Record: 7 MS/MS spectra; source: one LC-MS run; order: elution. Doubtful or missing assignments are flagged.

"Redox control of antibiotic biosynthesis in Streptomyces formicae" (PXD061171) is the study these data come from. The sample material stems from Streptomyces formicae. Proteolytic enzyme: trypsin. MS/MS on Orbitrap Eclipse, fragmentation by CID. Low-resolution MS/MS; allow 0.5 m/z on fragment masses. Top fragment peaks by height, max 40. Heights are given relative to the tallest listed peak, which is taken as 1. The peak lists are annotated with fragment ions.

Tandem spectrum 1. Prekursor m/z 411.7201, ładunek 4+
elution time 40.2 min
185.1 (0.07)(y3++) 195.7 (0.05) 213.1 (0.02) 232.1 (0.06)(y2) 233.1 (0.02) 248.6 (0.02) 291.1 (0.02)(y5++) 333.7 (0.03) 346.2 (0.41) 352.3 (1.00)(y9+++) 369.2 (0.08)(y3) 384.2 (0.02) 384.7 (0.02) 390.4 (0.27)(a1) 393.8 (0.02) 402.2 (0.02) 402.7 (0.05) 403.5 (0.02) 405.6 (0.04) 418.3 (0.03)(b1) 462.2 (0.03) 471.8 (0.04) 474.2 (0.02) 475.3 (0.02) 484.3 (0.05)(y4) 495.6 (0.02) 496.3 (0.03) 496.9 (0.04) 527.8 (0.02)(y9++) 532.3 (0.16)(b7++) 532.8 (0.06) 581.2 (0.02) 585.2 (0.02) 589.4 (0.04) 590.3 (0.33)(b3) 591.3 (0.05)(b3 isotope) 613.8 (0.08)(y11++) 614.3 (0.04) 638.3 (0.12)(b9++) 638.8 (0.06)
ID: (+304.21)-IGN(+0.98)GRPYPDHGR - 98%
Modified residues: a TMTpro tag on the N-terminus and deamidation on N3
Residues the ladder does not order: G2-N3, G4-Y7, G11-R12

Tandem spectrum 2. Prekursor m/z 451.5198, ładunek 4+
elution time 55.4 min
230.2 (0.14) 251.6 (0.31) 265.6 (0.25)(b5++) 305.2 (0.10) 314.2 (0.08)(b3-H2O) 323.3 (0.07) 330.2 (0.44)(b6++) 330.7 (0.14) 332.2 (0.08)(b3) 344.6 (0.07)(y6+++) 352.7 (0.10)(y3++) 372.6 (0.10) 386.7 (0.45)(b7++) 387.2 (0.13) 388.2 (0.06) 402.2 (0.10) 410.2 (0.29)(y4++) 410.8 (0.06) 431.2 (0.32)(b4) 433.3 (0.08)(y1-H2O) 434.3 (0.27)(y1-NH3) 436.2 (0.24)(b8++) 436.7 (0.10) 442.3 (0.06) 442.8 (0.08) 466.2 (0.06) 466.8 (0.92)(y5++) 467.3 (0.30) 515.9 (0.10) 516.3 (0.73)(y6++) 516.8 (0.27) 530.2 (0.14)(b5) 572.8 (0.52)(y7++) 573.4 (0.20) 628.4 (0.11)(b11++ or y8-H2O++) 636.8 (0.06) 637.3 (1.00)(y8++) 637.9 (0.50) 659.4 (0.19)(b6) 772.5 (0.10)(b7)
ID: HGHVVELVLDRPK(+304.21) - 99%
Modified residues: a TMTpro tag on K13
Taxon: Streptomyces formicae
Residues the ladder does not order: H1-H3, R11-K13

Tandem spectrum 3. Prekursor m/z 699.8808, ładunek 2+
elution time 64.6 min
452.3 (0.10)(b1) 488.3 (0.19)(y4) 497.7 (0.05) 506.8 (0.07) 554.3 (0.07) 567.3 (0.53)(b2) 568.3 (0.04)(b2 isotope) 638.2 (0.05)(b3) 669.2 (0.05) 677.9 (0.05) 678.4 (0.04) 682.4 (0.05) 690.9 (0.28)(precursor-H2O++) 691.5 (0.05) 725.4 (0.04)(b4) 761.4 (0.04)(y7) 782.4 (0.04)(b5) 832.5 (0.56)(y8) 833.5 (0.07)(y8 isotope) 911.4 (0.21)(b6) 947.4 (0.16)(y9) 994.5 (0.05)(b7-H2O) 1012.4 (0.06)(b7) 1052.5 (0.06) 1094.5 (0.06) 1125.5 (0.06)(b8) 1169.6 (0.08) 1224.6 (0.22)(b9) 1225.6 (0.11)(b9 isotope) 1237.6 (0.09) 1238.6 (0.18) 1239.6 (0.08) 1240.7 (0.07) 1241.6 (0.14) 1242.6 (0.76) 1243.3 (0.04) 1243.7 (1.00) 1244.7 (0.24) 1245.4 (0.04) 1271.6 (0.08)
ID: (+304.21)-FDASGETLVR - 99%
Modified residues: a TMTpro tag on the N-terminus
Taxon: Streptomyces formicae
Residues the ladder does not order: none

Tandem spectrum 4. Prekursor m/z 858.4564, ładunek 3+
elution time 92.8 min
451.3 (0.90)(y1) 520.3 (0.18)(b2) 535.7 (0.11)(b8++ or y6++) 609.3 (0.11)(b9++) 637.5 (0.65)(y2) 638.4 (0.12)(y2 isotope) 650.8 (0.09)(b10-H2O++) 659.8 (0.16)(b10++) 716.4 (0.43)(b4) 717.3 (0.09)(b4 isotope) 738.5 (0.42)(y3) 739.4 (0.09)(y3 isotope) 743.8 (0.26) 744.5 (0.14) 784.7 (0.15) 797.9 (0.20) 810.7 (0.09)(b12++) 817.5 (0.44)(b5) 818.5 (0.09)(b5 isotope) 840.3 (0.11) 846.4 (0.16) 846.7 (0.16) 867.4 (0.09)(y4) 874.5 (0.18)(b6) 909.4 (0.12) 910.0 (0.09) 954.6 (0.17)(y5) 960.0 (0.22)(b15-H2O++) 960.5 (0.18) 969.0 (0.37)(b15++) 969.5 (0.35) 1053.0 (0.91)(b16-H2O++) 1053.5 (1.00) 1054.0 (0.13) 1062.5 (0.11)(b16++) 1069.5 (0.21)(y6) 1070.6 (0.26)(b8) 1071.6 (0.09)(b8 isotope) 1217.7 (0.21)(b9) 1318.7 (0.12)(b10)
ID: (+304.21)-TNPVTGPVFTWDSETWK(+304.21) - 99%
Modified residues: a TMTpro tag on the N-terminus and a TMTpro tag on K17
Taxon: Streptomyces formicae
Residues the ladder does not order: T1-N2, P3-V4, P7-V8

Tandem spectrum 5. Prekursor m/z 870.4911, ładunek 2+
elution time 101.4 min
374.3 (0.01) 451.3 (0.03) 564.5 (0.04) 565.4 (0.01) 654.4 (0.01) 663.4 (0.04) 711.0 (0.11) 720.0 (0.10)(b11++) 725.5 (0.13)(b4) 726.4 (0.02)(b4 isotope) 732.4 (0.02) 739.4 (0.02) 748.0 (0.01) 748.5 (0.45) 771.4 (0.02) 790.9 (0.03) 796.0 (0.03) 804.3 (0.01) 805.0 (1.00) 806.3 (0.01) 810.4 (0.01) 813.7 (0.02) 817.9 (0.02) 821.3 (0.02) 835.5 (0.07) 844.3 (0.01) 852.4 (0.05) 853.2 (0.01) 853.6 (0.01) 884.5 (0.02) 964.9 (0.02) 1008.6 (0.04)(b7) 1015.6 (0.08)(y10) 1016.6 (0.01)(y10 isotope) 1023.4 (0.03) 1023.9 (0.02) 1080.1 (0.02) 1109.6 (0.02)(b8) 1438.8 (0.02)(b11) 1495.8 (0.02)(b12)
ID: (+304.21)-TYGVPSVTDTLGIL - 90%
Modified residues: a TMTpro tag on the N-terminus
Taxon: Streptomyces formicae
Residues the ladder does not order: T1-V4, P5-V7, D9-L11

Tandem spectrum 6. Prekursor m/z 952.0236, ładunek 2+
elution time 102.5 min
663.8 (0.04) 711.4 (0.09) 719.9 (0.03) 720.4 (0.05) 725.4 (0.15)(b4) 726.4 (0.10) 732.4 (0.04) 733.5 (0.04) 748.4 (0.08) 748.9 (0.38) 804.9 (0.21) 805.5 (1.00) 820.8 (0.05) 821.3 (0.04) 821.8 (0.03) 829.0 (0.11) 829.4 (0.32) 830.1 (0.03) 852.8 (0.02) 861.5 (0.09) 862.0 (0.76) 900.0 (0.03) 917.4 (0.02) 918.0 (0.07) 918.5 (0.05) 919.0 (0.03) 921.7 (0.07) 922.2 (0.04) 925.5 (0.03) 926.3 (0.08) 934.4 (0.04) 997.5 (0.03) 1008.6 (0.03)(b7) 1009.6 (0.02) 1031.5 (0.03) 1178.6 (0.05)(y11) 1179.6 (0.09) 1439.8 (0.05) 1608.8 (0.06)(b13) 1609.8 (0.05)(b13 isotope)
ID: (+304.21)-TYGVPSVTDTLGILY - 60% or other - 40%

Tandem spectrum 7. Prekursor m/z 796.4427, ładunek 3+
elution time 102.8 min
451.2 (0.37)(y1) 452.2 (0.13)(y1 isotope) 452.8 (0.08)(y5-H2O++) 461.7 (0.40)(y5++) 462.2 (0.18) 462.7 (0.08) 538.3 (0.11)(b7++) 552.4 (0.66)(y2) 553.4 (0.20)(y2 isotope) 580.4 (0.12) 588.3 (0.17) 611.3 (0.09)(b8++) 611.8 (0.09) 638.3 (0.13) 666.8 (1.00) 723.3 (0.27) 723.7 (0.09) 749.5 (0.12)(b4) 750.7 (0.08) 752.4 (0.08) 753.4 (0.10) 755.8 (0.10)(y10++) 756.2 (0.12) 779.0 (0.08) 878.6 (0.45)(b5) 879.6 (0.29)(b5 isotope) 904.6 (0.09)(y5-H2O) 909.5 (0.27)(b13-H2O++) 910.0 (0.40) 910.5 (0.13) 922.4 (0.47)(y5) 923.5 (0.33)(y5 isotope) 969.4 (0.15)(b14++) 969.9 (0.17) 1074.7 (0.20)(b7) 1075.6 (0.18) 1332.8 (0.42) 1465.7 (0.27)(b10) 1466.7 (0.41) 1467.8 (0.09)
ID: (+304.21)-LFLAEPVFDEPSWTK(+304.21) - 90%
Modified residues: a TMTpro tag on the N-terminus and a TMTpro tag on K15
Taxon: Streptomyces formicae
Residues the ladder does not order: L1-A4, P6-V7, D9-E10, P11-W13